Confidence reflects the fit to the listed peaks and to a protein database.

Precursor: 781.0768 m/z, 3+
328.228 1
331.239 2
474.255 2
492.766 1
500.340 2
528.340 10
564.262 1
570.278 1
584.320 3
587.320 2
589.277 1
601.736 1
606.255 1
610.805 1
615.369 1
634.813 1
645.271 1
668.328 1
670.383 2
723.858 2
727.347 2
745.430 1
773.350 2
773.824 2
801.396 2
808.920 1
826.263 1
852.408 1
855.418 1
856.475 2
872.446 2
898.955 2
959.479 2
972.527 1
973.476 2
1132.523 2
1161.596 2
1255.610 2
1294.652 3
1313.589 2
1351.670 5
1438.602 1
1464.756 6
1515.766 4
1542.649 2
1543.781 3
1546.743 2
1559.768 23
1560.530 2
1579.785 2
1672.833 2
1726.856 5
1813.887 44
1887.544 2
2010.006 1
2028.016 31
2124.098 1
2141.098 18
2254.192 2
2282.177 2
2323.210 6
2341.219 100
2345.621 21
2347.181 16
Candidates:
1. SLIK[hydroxyisobutyryl]SFDLGHSGGTGQSISVHK	probable
PTMs: hydroxyisobutyrylation on K4 | Chemical formula: C102H165N29O34 | Error: +0.5 ppm | Matched intensity: 63% | Cleavages seen: 11 of 21 | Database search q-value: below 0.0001 | Protein: Cytospin-B (Specc1, Q5SXY1) | Organism: Mus musculus | Measured neutral mass: 2340.209 Da | Stretches of unproven order: H10-G15, S17-K22
Ions assigned:
328.228 1 n/a
331.239 2 n/a
474.255 2 n/a
492.766 1 n/a
500.340 2 n/a
528.340 10 b4
564.262 1 n/a
570.278 1 n/a
584.320 3 n/a
587.320 2 n/a
589.277 1 n/a
601.736 1 n/a
606.255 1 n/a
610.805 1 n/a
615.369 1 b5
634.813 1 n/a
645.271 1 n/a
668.328 1 n/a
670.383 2 y6
723.858 2 n/a
727.347 2 n/a
745.430 1 n/a
773.350 2 n/a
773.824 2 n/a
801.396 2 n/a
808.920 1 n/a
826.263 1 n/a
852.408 1 n/a
855.418 1 y17-NH3²⁺
856.475 2 n/a
872.446 2 n/a
898.955 2 n/a
959.479 2 n/a
972.527 1 n/a
973.476 2 n/a
1132.523 2 n/a
1161.596 2 n/a
1255.610 2 n/a
1294.652 3 y13
1313.589 2 n/a
1351.670 5 y14
1438.602 1 n/a
1464.756 6 y15
1515.766 4 n/a
1542.649 2 n/a
1543.781 3 b15
1546.743 2 n/a
1559.768 23 n/a
1560.530 2 n/a
1579.785 2 y16
1672.833 2 n/a
1726.856 5 y17
1813.887 44 y18
1887.544 2 n/a
2010.006 1 y19-H2O
2028.016 31 y19
2124.098 1 n/a
2141.098 18 y20
2254.192 2 y21
2282.177 2 n/a
2323.210 6 n/a
2341.219 100 prec
2345.621 21 n/a
2347.181 16 n/a

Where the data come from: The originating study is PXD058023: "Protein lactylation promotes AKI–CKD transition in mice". Sample source (organism): Mus musculus. Experimental condition: material: kidney. Proteins were digested with trypsin. The instrument was timsTOF Pro. Fragments with a clear isotope pattern were recalculated as singly charged ions.